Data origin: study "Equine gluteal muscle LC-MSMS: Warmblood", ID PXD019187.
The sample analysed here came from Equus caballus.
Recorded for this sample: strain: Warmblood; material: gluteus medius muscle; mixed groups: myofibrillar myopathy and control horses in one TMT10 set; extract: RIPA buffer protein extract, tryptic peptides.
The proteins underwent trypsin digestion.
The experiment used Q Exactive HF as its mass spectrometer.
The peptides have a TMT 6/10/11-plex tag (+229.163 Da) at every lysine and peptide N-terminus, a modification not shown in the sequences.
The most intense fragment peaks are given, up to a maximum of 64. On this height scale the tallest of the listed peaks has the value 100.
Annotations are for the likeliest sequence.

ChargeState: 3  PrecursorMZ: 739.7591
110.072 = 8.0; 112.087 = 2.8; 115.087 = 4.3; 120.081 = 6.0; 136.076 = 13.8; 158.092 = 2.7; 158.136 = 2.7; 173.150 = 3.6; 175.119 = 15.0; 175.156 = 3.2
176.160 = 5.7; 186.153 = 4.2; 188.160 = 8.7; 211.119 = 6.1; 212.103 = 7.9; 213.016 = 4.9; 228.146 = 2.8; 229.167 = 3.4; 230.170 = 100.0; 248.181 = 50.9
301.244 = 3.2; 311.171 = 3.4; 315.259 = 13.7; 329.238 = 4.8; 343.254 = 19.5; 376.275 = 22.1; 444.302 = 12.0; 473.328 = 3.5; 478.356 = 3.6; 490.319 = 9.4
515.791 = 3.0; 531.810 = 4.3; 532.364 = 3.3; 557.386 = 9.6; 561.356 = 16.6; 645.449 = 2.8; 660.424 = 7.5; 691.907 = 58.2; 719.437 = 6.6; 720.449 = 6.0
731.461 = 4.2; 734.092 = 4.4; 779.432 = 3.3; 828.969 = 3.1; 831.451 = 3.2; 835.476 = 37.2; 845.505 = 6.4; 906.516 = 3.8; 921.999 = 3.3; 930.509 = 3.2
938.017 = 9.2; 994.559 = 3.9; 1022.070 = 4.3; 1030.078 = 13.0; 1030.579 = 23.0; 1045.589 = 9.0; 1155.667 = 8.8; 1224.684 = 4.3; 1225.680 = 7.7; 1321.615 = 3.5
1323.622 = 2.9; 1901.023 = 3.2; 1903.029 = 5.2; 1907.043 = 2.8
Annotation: 376.275: y1 +K, 490.319: y2 +N, 561.356: y3 +A, 660.424: y4 +V, 731.461: y5 +A, 845.505: y6 +N, 1155.667: y9 +PNV, 691.907: y11++ +AR, 938.017: y15++, 343.254: b1 +L, 444.302: b2 +T, 557.386: b3 +I, 720.449: b4 +Y, 835.476: b5 +D, 906.516: b6 +A, 531.810: b7++ +R, 779.432: b12++, 828.969: b13++ +V, 1045.589: b7-NH3, 315.259: a1, 734.092: precursor-NH3+++, 212.103: int. PN, 228.146: int. AR, 311.171: int. PNV, 112.087: imm R-NH3, 136.076: imm Y, 230.170: tag ion
Putative peptide: LTIYDARPNVNAVANK (firm)
From protein: Myotubularin (MTM1, F6V954)
Organism: Equus caballus